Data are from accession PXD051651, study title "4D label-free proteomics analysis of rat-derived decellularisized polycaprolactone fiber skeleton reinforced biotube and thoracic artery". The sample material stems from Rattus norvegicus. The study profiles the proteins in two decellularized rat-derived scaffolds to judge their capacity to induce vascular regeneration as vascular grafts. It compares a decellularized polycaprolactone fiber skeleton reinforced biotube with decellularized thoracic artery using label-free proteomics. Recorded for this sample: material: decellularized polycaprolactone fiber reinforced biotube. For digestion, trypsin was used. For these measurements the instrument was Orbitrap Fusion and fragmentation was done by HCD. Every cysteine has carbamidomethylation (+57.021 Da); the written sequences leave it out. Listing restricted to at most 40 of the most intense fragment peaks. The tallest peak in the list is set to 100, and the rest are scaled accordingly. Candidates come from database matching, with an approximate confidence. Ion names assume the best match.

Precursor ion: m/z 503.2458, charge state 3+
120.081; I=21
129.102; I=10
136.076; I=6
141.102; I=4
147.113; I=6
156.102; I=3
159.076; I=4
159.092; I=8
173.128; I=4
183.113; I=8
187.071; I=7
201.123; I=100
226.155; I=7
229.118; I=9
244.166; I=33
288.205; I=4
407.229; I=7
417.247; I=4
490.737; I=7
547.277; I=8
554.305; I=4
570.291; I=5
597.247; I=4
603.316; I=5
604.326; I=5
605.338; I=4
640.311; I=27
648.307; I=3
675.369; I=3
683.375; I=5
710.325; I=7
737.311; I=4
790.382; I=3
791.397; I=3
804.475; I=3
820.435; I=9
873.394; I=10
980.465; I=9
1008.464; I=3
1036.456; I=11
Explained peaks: {"y_1-H2O+": 129.102, "imm Y": 136.076, "y_1+": 147.113, "int(GE-CO)": 159.076, "int(GE)": 187.071, "a_2+": 201.123, "y_2-H2O+": 226.155, "b_2+": 229.118, "y_2+": 244.166, "y_3+": 407.229, "y_7++": 490.737, "y_8++": 547.277, "y_4+": 570.291, "y_10++": 640.311, "y_5+": 683.375, "y_6+": 820.435, "y_7+": 980.465}
Top hit: DLGEICHLYYPK - very strong, 99%
Molecular formula: C69H102N16O20S
Theoretical neutral mass: 1506.7177 Da
Matched intensity: 67%
Backbone bonds with an ion: 9 of 11
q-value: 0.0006
From protein: Natural resistance-associated macrophage protein 1 (Slc11a1, P70553)